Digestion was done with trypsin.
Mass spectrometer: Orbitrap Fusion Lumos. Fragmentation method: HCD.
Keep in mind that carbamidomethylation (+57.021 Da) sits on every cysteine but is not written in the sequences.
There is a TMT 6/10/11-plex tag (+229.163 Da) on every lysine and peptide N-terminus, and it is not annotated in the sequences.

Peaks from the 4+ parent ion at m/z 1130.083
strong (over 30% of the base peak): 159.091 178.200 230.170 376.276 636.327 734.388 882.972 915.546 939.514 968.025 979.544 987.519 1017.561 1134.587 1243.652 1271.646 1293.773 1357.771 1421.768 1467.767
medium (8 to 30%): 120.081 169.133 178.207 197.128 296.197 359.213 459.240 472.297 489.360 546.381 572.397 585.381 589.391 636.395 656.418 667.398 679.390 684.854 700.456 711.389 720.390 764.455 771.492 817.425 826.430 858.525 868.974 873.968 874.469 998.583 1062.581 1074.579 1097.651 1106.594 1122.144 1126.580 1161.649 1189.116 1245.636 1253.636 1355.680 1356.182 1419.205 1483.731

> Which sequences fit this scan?
ELLASEDFHPVPSIIGVNNDEFGWSIPVVM(ox)GSAQM(ox)IK
Confidence in the match: 99%
Next best: none close

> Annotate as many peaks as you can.
y1 = 376.276, y2 = 489.360, y3 = 636.395, y4 = 764.455, y7 = 979.544, y8 = 1126.580, y11 = 1421.768, y11++ = 711.389, b1 = 359.213, b2 = 472.297, b3 = 585.381, b4 = 656.418, b7 = 987.519, b8 = 1134.587, b9 = 1271.646, b9++ = 636.327, b10++ = 684.854, b11 = 1467.767, b11++ = 734.388, b13++ = 826.430, b14++ = 882.972, b15++ = 939.514, b16++ = 968.025, b17++ = 1017.561, b18++ = 1074.579, b20++ = 1189.116, b21++ = 1253.636, b23++ = 1355.680, y3-CH4SO = 572.397, y4-CH4SO = 700.456, y5-CH4SO = 771.492, y6-CH4SO = 858.525, y7-CH4SO = 915.546, y8-CH4SO = 1062.581, y9-CH4SO = 1161.649, y11-CH4SO = 1357.771, y11-CH4SO++ = 679.390, b13-H2O++ = 817.425, b14-H2O++ = 873.968, b25-NH3++ = 1483.731, a8 = 1106.594, a9 = 1243.652, internal-PV-CO = 169.133, internal-PV = 197.128, internal-PVV = 296.197, imm(F) = 120.081, imm(W) = 159.091, whole tag = 230.170, b14-H2O++ isotope = 874.469, b23++ isotope = 1356.182